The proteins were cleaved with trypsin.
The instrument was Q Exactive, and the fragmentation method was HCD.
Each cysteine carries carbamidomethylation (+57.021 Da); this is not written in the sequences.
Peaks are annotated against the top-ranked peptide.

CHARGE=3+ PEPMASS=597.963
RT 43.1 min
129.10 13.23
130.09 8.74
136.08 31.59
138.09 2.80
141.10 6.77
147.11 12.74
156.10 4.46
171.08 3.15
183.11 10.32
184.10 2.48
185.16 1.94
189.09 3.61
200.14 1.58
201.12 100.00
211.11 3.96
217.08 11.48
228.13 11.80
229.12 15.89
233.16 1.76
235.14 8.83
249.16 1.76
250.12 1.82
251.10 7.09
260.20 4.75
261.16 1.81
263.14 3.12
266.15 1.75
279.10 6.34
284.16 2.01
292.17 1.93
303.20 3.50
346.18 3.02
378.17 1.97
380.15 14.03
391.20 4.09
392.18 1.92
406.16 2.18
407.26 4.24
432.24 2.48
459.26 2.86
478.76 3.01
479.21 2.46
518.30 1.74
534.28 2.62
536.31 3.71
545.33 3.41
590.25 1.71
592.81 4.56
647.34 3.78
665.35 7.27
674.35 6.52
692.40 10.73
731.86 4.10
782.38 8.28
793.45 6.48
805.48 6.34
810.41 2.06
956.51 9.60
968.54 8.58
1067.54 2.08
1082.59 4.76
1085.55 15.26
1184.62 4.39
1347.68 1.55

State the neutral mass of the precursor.
Neutral mass: 1790.867 Da; formula: (m/z − 1.00728) × 3.

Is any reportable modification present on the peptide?
None to report.

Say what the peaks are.
y1-H2O 129.10; y1-NH3 130.09; imm(Y) 136.08; y1 147.11; int. TD-CO 189.09; a2 201.12; b2-H2O 211.11; int. TD 217.08; b2 229.12; int. FL-CO 233.16; int. YV-CO 235.14; int. DY-CO 251.10; y2 260.20; int. FL 261.16; int. YV 263.14; int. DY 279.10; int. YK 292.17; int. DYV 378.17; int. TDY 380.15; int. YVE 392.18; int. EEF 406.16; y3 407.26; y7^2+ 478.76; int. TDYV 479.21; y4-H2O 518.30; y8-H2O^2+ 534.28; y4 536.31; b5-H2O 590.25; y9^2+ 592.81; y5-H2O 647.34; y5 665.35; y10^2+ 674.35; y11^2+ 731.86; y12^2+ 782.38; y6 793.45; y7 956.51; y8-H2O 1067.54; y8 1085.55; y9 1184.62; y10 1347.68

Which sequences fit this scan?
DLTDYVEYKEEFLK, 99%
Looks chimeric with: INYLFLEGVK, 2+, precursor 598.34. Ions: b2 228.13; y3 303.20; b3 391.20; y4 432.24; y5 545.33; y6 692.40; y7 805.48; y8 968.54; y9 1082.59